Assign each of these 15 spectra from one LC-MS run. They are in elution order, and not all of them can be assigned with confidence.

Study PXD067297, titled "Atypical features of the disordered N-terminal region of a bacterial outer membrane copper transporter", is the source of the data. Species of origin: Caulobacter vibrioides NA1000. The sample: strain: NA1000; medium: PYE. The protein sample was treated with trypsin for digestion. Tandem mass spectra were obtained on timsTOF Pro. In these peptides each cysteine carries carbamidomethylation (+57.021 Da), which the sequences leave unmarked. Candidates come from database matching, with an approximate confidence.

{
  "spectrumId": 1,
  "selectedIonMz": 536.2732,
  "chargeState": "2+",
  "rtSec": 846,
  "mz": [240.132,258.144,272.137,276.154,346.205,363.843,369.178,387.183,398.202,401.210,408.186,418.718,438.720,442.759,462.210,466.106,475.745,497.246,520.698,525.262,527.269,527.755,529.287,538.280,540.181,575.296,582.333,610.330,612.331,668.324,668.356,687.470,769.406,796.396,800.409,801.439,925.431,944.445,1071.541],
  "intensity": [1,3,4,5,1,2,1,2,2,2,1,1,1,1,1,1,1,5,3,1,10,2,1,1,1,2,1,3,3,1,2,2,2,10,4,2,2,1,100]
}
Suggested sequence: none found

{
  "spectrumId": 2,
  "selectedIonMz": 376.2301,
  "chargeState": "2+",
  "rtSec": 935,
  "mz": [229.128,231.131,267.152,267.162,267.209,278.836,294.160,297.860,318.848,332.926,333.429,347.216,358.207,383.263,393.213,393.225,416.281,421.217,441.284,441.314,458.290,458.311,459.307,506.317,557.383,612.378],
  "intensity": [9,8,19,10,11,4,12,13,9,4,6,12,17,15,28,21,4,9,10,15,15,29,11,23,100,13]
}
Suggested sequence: no confident match

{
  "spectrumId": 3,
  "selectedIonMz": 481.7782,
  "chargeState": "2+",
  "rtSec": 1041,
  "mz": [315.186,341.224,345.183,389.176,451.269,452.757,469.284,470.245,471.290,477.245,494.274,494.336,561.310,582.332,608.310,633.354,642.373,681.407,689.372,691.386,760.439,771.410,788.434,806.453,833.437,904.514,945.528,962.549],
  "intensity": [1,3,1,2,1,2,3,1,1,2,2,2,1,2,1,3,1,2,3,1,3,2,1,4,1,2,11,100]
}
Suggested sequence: RAIQYGVR (90%)
Precursor mass error: -4.0 ppm
Explained intensity: 78%
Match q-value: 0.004
Ions assigned:
- 341.224: b3
- 451.269: b4-H2O
- 469.284: b4
- 477.245: y4-NH3
- 494.274: y4
- 689.372: b6
- 760.439: a7
- 771.410: b7-NH3
- 788.434: b7
- 806.453: y7
- 962.549: prec

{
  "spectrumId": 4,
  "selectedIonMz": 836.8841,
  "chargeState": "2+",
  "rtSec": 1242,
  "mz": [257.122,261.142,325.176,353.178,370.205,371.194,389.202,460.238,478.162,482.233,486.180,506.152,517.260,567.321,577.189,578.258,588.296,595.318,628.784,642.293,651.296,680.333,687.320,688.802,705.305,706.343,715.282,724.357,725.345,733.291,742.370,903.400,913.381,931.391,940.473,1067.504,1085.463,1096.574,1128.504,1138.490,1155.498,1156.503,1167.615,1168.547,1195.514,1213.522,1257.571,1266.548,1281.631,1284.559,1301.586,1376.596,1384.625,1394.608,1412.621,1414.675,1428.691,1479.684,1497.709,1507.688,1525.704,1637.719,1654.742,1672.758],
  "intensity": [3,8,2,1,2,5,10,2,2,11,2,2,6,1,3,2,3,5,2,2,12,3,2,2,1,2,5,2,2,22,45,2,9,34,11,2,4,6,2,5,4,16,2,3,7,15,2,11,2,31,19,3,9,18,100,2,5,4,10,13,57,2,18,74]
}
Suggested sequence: unassigned

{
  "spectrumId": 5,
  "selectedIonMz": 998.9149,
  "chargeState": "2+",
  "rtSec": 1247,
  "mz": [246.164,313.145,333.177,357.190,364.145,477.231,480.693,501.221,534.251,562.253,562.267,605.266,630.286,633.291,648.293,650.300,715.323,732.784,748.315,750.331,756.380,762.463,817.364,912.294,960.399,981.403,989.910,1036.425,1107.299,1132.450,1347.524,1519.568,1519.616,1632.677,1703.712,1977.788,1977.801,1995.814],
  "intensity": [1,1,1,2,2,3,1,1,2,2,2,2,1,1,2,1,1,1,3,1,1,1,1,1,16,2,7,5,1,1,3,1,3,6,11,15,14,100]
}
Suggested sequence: none found

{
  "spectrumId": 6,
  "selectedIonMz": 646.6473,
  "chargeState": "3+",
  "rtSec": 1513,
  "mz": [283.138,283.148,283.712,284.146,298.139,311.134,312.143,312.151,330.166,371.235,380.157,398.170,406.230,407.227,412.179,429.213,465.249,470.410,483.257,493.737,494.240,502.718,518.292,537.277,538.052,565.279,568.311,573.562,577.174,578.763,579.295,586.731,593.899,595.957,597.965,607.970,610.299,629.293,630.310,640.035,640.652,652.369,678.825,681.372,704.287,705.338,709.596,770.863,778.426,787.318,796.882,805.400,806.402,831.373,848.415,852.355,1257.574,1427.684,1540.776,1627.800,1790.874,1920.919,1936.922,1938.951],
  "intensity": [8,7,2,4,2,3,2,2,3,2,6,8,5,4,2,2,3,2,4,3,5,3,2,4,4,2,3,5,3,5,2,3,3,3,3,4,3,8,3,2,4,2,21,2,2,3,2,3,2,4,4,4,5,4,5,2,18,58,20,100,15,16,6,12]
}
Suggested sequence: unassigned

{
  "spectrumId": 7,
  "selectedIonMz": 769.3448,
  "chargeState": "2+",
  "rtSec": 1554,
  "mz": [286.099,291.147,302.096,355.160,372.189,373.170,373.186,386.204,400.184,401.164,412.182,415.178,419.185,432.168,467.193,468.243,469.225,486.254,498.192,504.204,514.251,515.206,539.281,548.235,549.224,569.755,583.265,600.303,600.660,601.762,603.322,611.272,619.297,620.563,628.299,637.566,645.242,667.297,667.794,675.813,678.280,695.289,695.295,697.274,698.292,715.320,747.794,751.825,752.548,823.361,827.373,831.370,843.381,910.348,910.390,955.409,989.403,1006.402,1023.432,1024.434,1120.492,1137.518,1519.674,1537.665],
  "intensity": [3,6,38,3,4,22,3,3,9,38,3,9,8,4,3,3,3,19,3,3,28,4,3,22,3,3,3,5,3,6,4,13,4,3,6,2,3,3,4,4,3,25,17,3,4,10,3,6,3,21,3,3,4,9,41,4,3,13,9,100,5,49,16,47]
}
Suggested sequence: GENVINSQFEEDR with an M+1 precursor (90%)
Explained intensity: 42%
Ions assigned:
- 372.189: a4
- 400.184: b4
- 412.182: y6++
- 419.185: y3
- 504.204: y8-NH3++
- 548.235: y4
- 667.297: y11-NH3++
- 667.794: y11-NH3++ 13C
- 675.813: y11++
- 678.280: y5-NH3
- 695.295: y5
- 823.361: y6
- 910.390: y7
- 1024.434: y8
- 1120.492: y9-NH3
- 1137.518: y9

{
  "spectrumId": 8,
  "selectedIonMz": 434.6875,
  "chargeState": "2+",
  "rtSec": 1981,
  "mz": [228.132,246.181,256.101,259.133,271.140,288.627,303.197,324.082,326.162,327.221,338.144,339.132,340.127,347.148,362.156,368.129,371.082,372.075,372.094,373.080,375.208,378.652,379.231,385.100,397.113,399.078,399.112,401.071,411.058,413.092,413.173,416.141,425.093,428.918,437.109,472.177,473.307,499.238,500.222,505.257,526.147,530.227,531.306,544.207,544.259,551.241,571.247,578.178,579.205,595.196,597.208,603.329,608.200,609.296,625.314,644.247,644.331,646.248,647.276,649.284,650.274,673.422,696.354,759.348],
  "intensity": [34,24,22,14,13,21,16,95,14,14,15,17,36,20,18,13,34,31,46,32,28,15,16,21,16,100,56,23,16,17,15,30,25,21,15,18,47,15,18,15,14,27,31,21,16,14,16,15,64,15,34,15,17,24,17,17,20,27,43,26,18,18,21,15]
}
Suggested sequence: no peptide assigned

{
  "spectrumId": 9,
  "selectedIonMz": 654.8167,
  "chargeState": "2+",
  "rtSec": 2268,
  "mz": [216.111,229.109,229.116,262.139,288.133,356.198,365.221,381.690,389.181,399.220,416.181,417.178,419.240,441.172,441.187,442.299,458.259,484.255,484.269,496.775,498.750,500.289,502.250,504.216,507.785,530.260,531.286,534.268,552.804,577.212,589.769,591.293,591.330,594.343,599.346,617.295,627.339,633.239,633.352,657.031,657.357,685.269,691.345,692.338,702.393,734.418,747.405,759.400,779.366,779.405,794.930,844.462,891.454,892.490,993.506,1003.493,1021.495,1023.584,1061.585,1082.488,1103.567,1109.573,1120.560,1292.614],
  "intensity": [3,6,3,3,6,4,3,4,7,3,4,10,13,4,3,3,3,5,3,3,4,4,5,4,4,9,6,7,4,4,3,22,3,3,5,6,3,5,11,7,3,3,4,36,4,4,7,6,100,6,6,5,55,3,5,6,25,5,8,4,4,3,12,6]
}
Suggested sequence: unknown

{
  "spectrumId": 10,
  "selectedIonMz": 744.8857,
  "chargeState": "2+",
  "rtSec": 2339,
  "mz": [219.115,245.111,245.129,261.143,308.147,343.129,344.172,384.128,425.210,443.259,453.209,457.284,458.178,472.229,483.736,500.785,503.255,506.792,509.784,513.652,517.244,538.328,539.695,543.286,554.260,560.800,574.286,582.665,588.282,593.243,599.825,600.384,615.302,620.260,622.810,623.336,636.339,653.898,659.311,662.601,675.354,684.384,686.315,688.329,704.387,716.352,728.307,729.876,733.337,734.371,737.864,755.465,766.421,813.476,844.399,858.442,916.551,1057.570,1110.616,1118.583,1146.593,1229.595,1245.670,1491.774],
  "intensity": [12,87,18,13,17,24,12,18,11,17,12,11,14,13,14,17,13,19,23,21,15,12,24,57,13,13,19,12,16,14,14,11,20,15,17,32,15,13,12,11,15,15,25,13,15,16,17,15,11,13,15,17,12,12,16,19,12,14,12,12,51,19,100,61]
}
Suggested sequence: no peptide assigned

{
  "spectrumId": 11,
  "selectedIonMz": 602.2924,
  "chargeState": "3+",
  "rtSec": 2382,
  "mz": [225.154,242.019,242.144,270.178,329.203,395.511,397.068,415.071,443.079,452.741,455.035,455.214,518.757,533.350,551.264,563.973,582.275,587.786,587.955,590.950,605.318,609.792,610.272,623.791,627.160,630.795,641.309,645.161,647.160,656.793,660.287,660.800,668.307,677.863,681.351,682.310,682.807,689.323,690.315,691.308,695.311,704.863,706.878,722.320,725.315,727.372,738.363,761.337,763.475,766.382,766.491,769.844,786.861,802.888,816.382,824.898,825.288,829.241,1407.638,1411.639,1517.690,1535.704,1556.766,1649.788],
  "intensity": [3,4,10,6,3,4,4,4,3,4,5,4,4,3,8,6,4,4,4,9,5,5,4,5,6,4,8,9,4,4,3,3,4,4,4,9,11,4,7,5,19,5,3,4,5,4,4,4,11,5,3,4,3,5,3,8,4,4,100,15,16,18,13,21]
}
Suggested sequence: no peptide assigned

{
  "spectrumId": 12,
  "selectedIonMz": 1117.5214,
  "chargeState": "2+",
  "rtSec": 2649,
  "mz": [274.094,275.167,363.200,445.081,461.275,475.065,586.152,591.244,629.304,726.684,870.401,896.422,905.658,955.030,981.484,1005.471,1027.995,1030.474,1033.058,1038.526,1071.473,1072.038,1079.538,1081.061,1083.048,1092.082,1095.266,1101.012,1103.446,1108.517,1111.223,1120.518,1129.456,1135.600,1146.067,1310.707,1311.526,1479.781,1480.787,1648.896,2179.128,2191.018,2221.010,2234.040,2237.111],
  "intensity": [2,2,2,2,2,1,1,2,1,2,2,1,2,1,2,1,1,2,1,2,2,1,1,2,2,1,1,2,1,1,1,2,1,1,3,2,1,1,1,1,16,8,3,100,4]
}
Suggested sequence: no confident match

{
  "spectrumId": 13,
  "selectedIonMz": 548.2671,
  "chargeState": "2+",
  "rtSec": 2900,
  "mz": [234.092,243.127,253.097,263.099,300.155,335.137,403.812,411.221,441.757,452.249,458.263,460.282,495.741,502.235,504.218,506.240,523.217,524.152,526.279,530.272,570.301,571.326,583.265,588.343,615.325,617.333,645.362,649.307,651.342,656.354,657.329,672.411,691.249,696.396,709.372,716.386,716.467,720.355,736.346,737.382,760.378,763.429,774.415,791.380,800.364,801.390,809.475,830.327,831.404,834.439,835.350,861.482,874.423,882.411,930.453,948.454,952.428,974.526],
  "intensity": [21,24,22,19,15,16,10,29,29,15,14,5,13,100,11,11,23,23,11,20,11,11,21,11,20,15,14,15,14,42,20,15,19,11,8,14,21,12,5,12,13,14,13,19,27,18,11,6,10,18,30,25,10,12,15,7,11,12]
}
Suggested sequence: no reliable match

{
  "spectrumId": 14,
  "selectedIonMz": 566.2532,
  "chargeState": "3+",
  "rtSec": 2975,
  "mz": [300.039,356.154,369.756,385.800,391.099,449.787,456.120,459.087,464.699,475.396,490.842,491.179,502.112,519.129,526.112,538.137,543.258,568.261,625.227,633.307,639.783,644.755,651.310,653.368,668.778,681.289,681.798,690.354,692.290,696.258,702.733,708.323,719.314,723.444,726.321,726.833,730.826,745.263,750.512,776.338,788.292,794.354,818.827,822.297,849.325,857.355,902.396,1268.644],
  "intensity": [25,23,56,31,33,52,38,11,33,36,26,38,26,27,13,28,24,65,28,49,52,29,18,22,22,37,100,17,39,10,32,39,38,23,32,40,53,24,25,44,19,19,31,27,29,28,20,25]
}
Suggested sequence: no peptide assigned

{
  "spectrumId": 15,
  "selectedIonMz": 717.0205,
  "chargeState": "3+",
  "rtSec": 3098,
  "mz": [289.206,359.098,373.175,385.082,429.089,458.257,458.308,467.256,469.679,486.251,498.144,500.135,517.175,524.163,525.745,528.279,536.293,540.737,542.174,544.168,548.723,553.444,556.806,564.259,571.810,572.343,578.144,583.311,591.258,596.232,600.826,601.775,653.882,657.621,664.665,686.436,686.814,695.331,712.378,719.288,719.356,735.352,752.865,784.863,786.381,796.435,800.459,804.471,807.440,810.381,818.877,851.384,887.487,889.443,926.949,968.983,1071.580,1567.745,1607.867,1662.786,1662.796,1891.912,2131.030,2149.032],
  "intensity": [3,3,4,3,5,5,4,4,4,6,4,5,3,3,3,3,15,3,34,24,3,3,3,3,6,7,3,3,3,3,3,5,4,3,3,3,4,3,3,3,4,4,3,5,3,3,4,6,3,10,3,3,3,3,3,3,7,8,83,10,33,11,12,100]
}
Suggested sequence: EYRATGDRETLPDDLELR (50%)
Ions assigned:
- 536.293: y9++
- 752.865: b13++
- 810.381: b14++
- 1071.580: y9